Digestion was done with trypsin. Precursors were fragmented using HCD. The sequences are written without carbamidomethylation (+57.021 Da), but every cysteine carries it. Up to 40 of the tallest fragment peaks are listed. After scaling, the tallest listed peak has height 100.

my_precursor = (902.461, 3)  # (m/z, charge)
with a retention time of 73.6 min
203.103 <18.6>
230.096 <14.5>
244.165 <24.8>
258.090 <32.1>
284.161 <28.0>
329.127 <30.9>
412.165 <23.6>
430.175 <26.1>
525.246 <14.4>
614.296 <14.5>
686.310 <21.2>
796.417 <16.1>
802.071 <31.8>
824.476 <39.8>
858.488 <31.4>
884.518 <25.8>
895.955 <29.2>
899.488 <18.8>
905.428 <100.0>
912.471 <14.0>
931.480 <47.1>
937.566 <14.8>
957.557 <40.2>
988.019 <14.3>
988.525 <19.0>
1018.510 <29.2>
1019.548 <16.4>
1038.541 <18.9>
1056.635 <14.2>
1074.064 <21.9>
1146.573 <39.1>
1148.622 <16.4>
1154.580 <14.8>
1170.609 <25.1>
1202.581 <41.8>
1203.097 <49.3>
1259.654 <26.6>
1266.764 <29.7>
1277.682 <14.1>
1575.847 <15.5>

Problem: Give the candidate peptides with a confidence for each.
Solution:
  TTVPCATIAGFCCPLVVTM(+15.99)RPIPK [secure]

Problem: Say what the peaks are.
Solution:
- 244.165: y_2
- 858.488: y_7
- 957.557: y_8
- 1056.635: y_9
- 1266.764: y_11
- 895.955: y_15²⁺
- 931.480: y_16²⁺
- 988.019: y_17²⁺
- 1038.541: y_18²⁺
- 1074.064: y_19²⁺
- 802.071: y_21³⁺
- 203.103: b_2
- 284.161: b_3-H2O
- 329.127: internal PCA
- 430.175: internal PCAT
- 614.296: internal PCATIA
- 988.525: y_17²⁺ iso1
Apparently also in the isolation window: LGPNYLQIPVNCPYR (2+), giving y_7 905.428, y_8 1018.510, y_9 1146.573, y_10 1259.654